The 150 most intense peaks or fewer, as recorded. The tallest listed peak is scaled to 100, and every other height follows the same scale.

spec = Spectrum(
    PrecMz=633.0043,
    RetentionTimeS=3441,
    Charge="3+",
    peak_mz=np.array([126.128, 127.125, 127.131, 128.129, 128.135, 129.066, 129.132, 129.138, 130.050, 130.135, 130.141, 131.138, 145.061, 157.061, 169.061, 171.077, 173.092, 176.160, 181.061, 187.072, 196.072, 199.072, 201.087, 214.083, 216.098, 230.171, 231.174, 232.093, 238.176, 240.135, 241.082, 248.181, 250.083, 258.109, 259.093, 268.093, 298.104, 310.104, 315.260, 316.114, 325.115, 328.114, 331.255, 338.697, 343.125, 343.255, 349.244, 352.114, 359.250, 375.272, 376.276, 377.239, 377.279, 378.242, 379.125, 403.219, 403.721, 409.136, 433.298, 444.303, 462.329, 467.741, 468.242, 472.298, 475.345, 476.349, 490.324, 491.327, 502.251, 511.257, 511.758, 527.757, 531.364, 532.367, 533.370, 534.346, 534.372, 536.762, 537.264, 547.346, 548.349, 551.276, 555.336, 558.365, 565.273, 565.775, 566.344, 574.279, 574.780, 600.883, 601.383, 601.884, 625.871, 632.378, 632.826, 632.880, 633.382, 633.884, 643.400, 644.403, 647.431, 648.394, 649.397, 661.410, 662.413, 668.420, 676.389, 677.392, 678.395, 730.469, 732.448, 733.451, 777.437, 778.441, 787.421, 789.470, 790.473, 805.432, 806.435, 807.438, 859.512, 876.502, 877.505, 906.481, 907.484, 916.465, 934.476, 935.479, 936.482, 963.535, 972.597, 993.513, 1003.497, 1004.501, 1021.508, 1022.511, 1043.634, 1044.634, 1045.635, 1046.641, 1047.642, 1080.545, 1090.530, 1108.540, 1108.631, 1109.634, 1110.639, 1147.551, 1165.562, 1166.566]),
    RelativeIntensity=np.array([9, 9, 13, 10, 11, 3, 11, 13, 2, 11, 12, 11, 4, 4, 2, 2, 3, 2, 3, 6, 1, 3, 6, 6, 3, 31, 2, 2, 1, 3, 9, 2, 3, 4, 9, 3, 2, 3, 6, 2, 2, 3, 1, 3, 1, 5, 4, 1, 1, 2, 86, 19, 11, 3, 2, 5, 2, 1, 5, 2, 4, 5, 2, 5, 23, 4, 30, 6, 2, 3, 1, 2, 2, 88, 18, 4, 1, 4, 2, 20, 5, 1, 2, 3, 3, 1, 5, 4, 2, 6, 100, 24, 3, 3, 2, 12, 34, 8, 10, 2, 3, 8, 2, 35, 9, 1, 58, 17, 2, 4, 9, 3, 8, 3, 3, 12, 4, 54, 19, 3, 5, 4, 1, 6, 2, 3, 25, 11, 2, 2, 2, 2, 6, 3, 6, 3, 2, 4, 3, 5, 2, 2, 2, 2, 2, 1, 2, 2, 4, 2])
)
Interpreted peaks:
376.276	y1
475.345	y2
238.176	y2 2+
532.367	y3
661.410	y4
732.448	y5
789.470	y6
876.502	y7
963.535	y8
377.239	b1
490.324	b2
547.346	b3
676.389	b4
805.432	b5
934.476	b6
1021.508	b7
1108.540	b8
1165.562	b9
359.250	y1-NH3
643.400	y4-H2O
787.421	b5-H2O
916.465	b6-H2O
1003.497	b7-H2O
1090.530	b8-H2O
1147.551	b9-H2O
349.244	a1
462.329	a2
648.394	a4
777.437	a5
906.481	a6
993.513	a7
1080.545	a8
129.066	internal GA
145.061	internal SG
169.061	internal GE-H2O
173.092	internal AE-CO
187.072	internal GE
201.087	internal AE
214.083	internal SSG-H2O
216.098	internal SGA
232.093	internal SSG
241.082	internal EE-H2O
258.109	internal GAE
259.093	internal EE
298.104	internal GEE-H2O
316.114	internal GEE
230.171	cleaved tag
126.128	reporter ion
127.125	reporter ion
127.131	reporter ion
128.129	reporter ion
128.135	reporter ion
129.132	reporter ion
129.138	reporter ion
130.135	reporter ion
130.141	reporter ion
131.138	reporter ion
231.174	cleaved tag isotope
377.279	y1 isotope
378.242	b1 isotope
476.349	y2 isotope
491.327	b2 isotope
533.370	y3 isotope
534.372	y3 2nd isotope
548.349	b3 isotope
644.403	y4-H2O isotope
649.397	a4 isotope
662.413	y4 isotope
677.392	b4 isotope
678.395	b4 2nd isotope
733.451	y5 isotope
778.441	a5 isotope
790.473	y6 isotope
806.435	b5 isotope
807.438	b5 2nd isotope
877.505	y7 isotope
907.484	a6 isotope
935.479	b6 isotope
936.482	b6 2nd isotope
1004.501	b7-H2O isotope
1022.511	b7 isotope
1166.566	b9 isotope
Best match: [TMT6plex]-FIGEEESSGAEGVK[TMT6plex]
Estimated probability: 99%
Mods: a TMT 6/10/11-plex tag on the N-terminus and a TMT 6/10/11-plex tag on K14
Explained intensity: 71%
Organism: Drosophila melanogaster
Order not shown by the fragments: none

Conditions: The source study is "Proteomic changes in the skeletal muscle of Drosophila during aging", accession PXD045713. The sample was obtained from Drosophila melanogaster. The sample: run type: fraction series; strain: w1118; material: thorax (skeletal muscle), male; mixed conditions: age 1 week and 8 weeks; fraction: 8. The digesting enzyme was trypsin. Instrument: Orbitrap Fusion; fragmentation: HCD.